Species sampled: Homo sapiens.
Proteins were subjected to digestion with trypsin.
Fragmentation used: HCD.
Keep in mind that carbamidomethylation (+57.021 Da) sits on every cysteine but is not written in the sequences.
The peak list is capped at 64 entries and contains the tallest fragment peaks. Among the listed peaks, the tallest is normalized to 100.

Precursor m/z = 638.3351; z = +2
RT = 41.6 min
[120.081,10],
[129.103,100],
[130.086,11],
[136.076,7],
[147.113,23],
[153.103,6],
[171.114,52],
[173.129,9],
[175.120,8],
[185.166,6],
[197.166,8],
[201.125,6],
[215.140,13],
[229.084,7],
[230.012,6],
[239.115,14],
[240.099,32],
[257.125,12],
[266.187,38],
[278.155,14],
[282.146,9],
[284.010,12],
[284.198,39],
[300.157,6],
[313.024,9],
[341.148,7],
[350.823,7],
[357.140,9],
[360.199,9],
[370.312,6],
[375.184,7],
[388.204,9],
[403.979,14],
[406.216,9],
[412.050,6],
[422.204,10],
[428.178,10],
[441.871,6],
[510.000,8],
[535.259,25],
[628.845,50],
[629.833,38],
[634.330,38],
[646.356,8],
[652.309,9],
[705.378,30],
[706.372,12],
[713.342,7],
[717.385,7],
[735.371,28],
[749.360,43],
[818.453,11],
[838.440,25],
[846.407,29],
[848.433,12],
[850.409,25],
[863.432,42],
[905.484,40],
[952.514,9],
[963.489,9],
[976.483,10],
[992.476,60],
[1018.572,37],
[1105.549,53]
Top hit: (ac)-KLEQTVEQMK [near certain]
Modifications: acetylation on the N-terminus
Chemical formula: C54H94N14O19S
Cleavages seen: 9 of 9
Protein match: Calcium-binding and coiled-coil domain-containing protein 2 (CALCOCO2, Q13137)
Species: Homo sapiens
Residues whose order the peaks leave open: none
Fragment ions:
129.103  y(1)-H2O
992.476  y(8)
1105.549  y(9)
171.114  b(1)
863.432  y(7)
284.198  b(2)
266.187  b(2)-H2O
634.330  y(5)
846.407  y(7)-NH3
735.371  y(6)
535.259  y(4)
147.113  y(1)
278.155  y(2)
130.086  y(1)-NH3
406.216  y(3)
388.204  y(3)-H2O
173.129  int TV-CO
201.125  int TV